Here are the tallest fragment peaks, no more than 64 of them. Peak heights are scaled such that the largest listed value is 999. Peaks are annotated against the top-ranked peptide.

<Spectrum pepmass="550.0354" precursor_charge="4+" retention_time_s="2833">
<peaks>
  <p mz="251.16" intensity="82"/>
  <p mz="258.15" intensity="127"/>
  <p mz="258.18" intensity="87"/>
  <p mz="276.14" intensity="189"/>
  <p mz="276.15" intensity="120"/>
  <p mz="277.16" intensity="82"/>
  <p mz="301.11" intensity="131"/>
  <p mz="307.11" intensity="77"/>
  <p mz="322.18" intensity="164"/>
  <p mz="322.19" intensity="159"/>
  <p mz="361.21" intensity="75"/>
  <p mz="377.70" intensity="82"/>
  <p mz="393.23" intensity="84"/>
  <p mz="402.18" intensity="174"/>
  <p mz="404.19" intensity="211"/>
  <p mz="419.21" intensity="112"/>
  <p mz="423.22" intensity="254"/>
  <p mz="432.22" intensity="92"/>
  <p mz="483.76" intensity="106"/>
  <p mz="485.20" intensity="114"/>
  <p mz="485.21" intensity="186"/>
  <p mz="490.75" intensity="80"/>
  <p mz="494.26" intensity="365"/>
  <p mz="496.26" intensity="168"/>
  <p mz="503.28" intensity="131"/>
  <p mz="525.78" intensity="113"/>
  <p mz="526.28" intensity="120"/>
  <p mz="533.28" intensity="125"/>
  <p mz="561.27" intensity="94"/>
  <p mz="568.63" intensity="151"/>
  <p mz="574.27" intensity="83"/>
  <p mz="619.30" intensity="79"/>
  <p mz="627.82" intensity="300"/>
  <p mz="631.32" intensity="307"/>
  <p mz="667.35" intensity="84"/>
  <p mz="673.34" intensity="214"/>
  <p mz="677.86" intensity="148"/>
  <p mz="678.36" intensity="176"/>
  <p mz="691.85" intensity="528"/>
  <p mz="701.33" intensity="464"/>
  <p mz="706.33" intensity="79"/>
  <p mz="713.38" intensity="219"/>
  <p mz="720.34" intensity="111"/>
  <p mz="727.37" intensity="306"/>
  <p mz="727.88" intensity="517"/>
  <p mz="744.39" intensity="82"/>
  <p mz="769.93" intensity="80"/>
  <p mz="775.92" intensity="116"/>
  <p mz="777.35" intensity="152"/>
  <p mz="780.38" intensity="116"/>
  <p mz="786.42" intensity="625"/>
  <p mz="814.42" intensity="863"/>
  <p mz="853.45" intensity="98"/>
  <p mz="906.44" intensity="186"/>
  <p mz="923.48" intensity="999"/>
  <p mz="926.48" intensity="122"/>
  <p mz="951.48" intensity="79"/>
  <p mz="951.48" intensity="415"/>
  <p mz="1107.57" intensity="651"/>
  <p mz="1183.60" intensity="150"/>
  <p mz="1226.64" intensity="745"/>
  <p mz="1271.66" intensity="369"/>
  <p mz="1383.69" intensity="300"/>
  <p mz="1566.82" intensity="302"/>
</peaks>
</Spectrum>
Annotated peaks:
y2-H2O 258.15
internal FQ 276.14
y2 276.15
internal ALHA 393.23
b3-NH3 402.18
internal GFQA 404.19
b3 419.21
y3 423.22
internal HAFE 485.21
y4 494.26
b9 2+ 525.78
b9 2+ isotope 526.28
b15 3+ 568.63
b11-NH3 2+ 619.30
b11 2+ 627.82
y5 631.32
a6 673.34
b12 2+ 691.85
b6 701.33
b13 2+ 727.37
b13 2+ isotope 727.88
y6 744.39
a7 786.42
b7 814.42
a8 923.48
y8-NH3 926.48
b8 951.48
b10 1107.57
y12 1383.69
b14 1566.82
Best match: FDRPGQLHVGFQALHAFEK (confidence 0.99)
Mods: none
Calculated monoisotopic mass: 2196.1229 Da
Mass error: -4.7 ppm
Share of listed intensity explained: 66%
Bonds covered: 13 of 18
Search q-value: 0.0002
Observed mass: 2196.112 Da

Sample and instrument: Conditions of this sample: extract: PBS wash with protease inhibitors. The peptides come from proteins digested with trypsin. The mass spectrometer used for acquisition was timsTOF Pro.